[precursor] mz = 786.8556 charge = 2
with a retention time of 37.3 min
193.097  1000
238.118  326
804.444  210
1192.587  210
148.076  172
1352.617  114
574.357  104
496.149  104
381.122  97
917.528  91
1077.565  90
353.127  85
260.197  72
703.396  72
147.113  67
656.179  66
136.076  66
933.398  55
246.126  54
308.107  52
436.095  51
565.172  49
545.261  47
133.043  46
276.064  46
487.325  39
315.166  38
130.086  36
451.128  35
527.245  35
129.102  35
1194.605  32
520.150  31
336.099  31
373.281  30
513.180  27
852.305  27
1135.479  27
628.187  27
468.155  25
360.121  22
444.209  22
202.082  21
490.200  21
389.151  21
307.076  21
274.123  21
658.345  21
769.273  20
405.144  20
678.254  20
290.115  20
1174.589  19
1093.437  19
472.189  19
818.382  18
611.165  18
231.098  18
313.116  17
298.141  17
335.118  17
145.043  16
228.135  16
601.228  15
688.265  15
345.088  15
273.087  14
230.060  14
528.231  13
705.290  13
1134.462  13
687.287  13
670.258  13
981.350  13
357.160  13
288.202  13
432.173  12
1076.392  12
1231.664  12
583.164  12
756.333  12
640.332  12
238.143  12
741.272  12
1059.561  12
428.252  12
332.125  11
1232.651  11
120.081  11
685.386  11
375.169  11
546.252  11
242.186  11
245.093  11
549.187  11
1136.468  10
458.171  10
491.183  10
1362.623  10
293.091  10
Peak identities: y1 +K = 147.11, y2 +I = 260.20, y3 +L = 373.28, y4 +N = 487.33, y5 +S = 574.36, y6 +E = 703.40, y7 +T = 804.44, y8 +L = 917.53, y9 +C[Carbamidomethyl] = 1077.57, y10 +D = 1192.59, y11 +C[Carbamidomethyl] = 1352.62, b2 +[Carbamidomethyl]-YC[Carbamidomethyl] = 381.12, b3 +D = 496.15, b4 +C[Carbamidomethyl] = 656.18, y1-H2O = 129.10, y1-NH3 = 130.09, y2-H2O = 242.19, y6-H2O = 685.39, b6-H2O = 852.31, b7-H2O = 981.35, a1 = 193.10, a2 = 353.13, a3 = 468.16, a4 = 628.19, int(SN) = 202.08, int(NL) = 228.14, int(TE) = 231.10, int(C[Carbamidomethyl]L-CO) = 246.13, int(C[Carbamidomethyl]L) = 274.12, int(C[Carbamidomethyl]D) = 276.06, int(SNL) = 315.17, int(C[Carbamidomethyl]LT-H2O) = 357.16, int(C[Carbamidomethyl]LT) = 375.17, int(DC[Carbamidomethyl]L) = 389.15, int(SNLI) = 428.25, int(TESN) = 432.17, int(C[Carbamidomethyl]DC[Carbamidomethyl]) = 436.10, int(ESNL) = 444.21, int(DC[Carbamidomethyl]LT) = 490.20, Imm-C(cam) = 133.04, Imm-Y = 136.08
Potential peptides:
1. [Carbamidomethyl]-YC[Carbamidomethyl]DC[Carbamidomethyl]LTESNLIK (prob. 0.85)
PTMs: carbamidomethylation on the N-terminus, carbamidomethylation on C2 and carbamidomethylation on C4; Explained intensity: 66%; Bonds covered: 11 of 11; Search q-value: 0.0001; Protein match: Protein-glutamine gamma-glutamyltransferase 2 (TGM2, A0A0B8RZZ6); Protein's organism: Sus scrofa; Residues whose order the peaks leave open: none

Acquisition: Taxonomy: Sus scrofa domesticus. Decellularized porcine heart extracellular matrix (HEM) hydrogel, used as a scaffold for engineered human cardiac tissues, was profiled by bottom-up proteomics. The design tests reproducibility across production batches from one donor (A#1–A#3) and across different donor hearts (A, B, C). Sample details: material: decellularized heart extracellular matrix hydrogel. The proteins underwent trypsin digestion. The mass spectrometer used was Q Exactive HF, with HCD as the fragmentation method.